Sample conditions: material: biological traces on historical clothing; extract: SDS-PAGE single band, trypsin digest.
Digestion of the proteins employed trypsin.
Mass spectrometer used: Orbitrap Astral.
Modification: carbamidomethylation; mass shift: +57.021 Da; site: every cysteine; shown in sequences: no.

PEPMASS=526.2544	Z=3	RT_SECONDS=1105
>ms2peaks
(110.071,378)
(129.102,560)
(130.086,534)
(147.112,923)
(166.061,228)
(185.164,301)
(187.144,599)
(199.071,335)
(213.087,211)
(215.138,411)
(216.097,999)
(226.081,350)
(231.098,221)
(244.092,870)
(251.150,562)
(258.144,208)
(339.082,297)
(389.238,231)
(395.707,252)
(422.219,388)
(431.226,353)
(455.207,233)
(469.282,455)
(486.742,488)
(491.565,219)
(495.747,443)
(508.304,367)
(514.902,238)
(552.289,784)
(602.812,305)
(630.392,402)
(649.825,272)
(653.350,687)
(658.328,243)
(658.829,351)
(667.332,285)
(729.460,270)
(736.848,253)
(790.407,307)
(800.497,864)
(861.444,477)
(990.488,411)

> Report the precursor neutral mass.
From (m/z − 1.00728) × 3 we get 1575.741 Da.

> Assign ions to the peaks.
ion	m/z
y_1 +K	147.112
y_3 +LE	389.238
y_5 +TY	653.350
y_6 +H	790.407
y_6(2+)	395.707
y_7 +A	861.444
y_7(2+)	431.226
y_8 +E	990.488
y_8(2+)	495.747
y_9(2+) +L	552.289
y_10(2+) +T	602.812
y_11(2+) +E	667.332
b_2 +NE	244.092
y_1-H2O	129.102
y_1-NH3	130.086
y_2-H2O	258.144
y_7-H2O(2+)	422.219
y_8-H2O(2+)	486.742
y_11-H2O(2+)	658.328
b_2-H2O	226.081
a_2	216.097
internal-TL-CO	187.144
internal-ET-H2O	213.087
internal-TL	215.138
internal-ET	231.098
immonium H	110.071
y_11-H2O(2+) M+1	658.829

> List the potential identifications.
#1 NEETLEAHTYLEK [0.99]

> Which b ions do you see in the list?
b2.

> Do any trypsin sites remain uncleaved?
No missed cleavages.

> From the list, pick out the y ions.
y1, y3, y5, y6, y7, y8, y9, y10 and y11.